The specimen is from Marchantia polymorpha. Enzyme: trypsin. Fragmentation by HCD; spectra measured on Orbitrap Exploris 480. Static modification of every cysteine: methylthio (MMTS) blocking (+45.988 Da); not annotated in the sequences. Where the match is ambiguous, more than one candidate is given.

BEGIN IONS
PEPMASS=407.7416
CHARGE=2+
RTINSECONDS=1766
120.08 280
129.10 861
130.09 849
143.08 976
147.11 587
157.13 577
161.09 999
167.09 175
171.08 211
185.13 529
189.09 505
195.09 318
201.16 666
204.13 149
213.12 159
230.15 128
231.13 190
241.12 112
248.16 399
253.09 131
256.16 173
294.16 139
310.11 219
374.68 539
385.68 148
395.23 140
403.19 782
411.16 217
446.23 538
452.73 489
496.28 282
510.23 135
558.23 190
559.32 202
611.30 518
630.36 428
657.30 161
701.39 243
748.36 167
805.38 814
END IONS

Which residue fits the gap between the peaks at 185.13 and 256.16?
The gap amounts to 71.03; the matching residue is alanine (A) at residue mass 71.04.

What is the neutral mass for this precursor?
By the relation M = (m/z − 1.00728) × 2, M is 813.469 Da.

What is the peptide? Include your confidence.
LAAIGGGAGK, probability 99%

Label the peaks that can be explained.
y1-H2O at 129.10, y1-NH3 at 130.09, y1 at 147.11, a2 at 157.13, b2 at 185.13, y2 at 204.13, b3 at 256.16, y6 at 446.23, y7 at 559.32, y8 at 630.36, y9 at 701.39

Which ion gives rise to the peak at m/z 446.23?
m/z 446.23: y6, the last 6 residues (GGGAGK), charge 1+.